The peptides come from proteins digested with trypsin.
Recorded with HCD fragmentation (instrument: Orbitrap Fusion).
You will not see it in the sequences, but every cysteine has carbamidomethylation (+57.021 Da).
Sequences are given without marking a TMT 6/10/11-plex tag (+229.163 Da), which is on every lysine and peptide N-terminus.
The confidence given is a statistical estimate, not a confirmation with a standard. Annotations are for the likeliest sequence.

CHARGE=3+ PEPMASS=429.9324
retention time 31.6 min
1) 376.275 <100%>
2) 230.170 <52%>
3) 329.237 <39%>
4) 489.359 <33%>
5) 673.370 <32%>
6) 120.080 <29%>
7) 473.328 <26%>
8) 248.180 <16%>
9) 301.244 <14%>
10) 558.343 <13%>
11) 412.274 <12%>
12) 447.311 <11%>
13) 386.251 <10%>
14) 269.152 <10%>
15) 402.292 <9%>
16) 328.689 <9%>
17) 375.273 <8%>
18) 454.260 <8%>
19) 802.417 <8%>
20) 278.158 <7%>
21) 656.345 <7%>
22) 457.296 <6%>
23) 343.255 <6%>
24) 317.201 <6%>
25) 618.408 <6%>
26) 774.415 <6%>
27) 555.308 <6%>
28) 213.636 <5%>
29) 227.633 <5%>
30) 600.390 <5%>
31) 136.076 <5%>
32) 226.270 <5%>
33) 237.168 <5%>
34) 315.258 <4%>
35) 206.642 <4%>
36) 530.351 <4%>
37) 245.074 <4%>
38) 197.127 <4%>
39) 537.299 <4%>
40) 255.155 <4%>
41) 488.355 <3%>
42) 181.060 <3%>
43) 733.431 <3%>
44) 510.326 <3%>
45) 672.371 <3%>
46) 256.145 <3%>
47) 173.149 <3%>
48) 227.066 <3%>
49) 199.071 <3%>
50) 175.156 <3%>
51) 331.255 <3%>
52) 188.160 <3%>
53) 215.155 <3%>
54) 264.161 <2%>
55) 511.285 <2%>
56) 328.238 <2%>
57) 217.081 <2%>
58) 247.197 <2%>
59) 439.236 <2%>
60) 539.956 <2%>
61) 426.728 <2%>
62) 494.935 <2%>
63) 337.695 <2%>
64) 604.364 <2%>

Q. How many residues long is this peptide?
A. It contains 7 residues.

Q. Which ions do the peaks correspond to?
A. 376.275 (y1), 230.170 (intact tag), 120.080 (imm. F), 473.328 (y2), 269.152 (b3-H2O 2+), 454.260 (b2), 278.158 (b3 2+), 317.201 (b1), 555.308 (b3), 227.633 (b2 2+), 237.168 (y2 2+), 537.299 (b3-H2O)

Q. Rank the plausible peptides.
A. SHTFLPK (prob. 0.85)

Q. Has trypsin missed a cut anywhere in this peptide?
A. No missed sites.

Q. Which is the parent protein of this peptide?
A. 2',3'-cyclic-nucleotide 3'-phosphodiesterase (CNP, P09543), residues 9 to 15.

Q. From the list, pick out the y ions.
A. y1 and y2.